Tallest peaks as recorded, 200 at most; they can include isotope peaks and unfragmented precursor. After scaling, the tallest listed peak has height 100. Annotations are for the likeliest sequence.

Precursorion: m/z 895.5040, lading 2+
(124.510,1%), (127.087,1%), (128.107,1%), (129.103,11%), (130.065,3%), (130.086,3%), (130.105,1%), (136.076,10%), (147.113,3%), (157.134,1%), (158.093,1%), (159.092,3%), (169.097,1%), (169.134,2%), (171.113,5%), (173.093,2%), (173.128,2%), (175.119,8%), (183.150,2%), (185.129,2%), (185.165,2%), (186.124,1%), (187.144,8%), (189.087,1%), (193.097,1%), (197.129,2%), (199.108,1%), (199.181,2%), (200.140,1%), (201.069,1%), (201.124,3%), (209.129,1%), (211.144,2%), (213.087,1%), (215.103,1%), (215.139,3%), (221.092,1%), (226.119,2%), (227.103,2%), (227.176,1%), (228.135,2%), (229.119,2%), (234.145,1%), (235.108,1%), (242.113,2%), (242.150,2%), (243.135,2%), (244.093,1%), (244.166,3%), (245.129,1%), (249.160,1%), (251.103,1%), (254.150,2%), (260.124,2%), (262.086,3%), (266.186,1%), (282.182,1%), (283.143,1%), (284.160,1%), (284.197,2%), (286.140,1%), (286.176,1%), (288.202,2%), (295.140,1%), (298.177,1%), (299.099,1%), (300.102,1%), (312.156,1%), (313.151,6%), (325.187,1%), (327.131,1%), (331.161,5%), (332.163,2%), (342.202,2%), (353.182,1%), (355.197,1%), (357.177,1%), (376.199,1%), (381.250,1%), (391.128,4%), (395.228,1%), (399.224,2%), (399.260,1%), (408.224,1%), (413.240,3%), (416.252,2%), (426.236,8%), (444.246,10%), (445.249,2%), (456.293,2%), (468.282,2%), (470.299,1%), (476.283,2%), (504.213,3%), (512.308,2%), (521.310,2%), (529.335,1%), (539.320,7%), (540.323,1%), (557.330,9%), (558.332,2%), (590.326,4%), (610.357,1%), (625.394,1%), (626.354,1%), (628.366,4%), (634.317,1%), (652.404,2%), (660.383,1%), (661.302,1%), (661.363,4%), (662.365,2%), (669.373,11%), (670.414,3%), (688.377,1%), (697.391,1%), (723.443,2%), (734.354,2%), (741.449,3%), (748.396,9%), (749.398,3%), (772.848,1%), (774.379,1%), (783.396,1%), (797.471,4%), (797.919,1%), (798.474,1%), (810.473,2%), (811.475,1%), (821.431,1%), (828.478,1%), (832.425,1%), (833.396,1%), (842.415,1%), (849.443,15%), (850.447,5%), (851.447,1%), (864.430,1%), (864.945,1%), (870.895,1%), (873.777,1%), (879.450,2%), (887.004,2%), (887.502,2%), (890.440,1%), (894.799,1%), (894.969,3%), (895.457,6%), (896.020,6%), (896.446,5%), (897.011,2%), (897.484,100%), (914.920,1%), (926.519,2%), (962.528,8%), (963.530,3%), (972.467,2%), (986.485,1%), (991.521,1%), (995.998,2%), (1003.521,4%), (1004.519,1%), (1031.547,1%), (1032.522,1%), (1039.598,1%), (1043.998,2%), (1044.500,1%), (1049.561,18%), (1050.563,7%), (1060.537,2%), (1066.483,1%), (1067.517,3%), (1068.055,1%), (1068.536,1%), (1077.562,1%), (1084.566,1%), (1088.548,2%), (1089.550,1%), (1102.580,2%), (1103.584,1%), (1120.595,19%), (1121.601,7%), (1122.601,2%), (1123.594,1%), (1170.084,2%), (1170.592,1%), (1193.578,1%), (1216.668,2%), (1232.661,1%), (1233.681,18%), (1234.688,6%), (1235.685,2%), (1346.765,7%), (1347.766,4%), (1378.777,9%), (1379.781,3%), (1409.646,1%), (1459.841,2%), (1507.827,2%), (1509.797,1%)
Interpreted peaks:
* 175.12 = y1+ +R
* 288.20 = y2+ +I
* 476.28 = y4+ +ST
* 590.33 = y5+ +N
* 661.36 = y6+ +A
* 748.40 = y7+ +S
* 849.44 = y8+ +T
* 962.53 = y9+ +L
* 1049.56 = y10+ +S
* 1120.60 = y11+ +A
* 1233.68 = y12+ +L
* 1346.77 = y13+ +I
* 1459.84 = y14+ +L
* 260.12 = b3+ +SAT
* 331.16 = b4+ +A
* 444.25 = b5+ +L
* 557.33 = b6+ +I
* 670.41 = b7+ +L
* 741.45 = b8+ +A
* 828.48 = b9+ +S
* 158.09 = y1-NH3+
* 832.43 = y8-NH3+
* 1031.55 = y10-H2O+
* 1102.58 = y11-H2O+
* 242.11 = b3-H2O+
* 313.15 = b4-H2O+
* 426.24 = b5-H2O+
* 539.32 = b6-H2O+
* 652.40 = b7-H2O+
* 723.44 = b8-H2O+
* 810.47 = b9-H2O+
* 416.25 = a5+
* 529.34 = a6+
* 286.18 = TAL internal
* 399.26 = TALI internal
* 332.16 = b4+ 13C
* 445.25 = b5+ 13C
* 540.32 = b6-H2O+ 13C
* 558.33 = b6+ 13C
* 662.37 = y6+ 13C
* 749.40 = y7+ 13C
* 811.48 = b9-H2O+ 13C
* 850.45 = y8+ 13C
* 851.45 = y8+ 13C2
* 963.53 = y9+ 13C
* 1050.56 = y10+ 13C
* 1103.58 = y11-H2O+ 13C
* 1121.60 = y11+ 13C
* 1122.60 = y11+ 13C2
* 1234.69 = y12+ 13C
* 1235.69 = y12+ 13C2
* 1347.77 = y13+ 13C
Proposed peptides: {"SATALILASLTSANSTIR": "99%"}
Mods: none
Monoisotopic mass: 1788.9945 Da
Share of listed intensity explained: 38%
Cleavages seen: 14 of 17
Protein's organism: Drosophila melanogaster

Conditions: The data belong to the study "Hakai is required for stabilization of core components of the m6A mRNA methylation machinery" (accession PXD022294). Biological source: Drosophila melanogaster. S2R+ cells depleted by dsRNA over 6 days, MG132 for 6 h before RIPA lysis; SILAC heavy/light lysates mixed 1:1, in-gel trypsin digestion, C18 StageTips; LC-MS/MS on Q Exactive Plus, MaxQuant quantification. Experimental condition: strain: S2R+; material: cells; genotype: control knockdown (lacZ dsRNA). The enzyme used for digestion was trypsin. For these measurements the instrument was Q Exactive Plus and fragmentation was done by HCD.